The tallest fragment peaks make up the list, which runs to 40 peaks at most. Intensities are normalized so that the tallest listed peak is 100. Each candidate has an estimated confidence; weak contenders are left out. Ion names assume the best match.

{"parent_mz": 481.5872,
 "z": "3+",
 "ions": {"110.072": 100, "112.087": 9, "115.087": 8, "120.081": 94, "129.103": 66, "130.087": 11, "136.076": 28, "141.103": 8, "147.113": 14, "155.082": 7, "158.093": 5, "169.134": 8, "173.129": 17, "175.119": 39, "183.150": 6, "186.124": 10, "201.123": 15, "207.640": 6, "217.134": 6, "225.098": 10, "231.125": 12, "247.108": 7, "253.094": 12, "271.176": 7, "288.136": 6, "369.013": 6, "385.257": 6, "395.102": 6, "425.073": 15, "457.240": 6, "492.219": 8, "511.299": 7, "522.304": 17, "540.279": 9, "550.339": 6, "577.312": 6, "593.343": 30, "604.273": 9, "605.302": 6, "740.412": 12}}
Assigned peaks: 175.12: y1 +R, 522.30: y4 +SFI, 593.34: y5 +A, 740.41: y6 +F, 457.24: b4, 604.27: b5 +M[Oxidation], 158.09: y1-NH3, 271.18: y2-NH3, 540.28: b5-CH4SO, 112.09: imm. R-NH3, 120.08: imm. F
Best hit: NKVDM[Oxidation]VFASFIR
ID confidence: confident, 98%
Modified residues: oxidation on M5; Formula: C65H103N17O18S; Error: +0.7 ppm; Matched intensity: 36%; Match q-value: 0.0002; From protein: Pyruvate kinase (ace-8, Q7RVA8); Position in protein: 218-229; Taxon: Neurospora crassa; Measured neutral mass: 1441.740 Da

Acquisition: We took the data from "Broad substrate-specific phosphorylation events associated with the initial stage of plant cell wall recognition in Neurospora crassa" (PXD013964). Species: Neurospora crassa. Sample conditions: strain: FGSC 2489; genotype: wild type; medium: Vogel's salts, pre-grown on 2% sucrose; treatment: glucomannodextrins; dose: 2 mM; time: 2 minute; extract: IMAC phosphopeptide enrichment. Protein digestion was performed with trypsin. The peptides were measured on Q Exactive.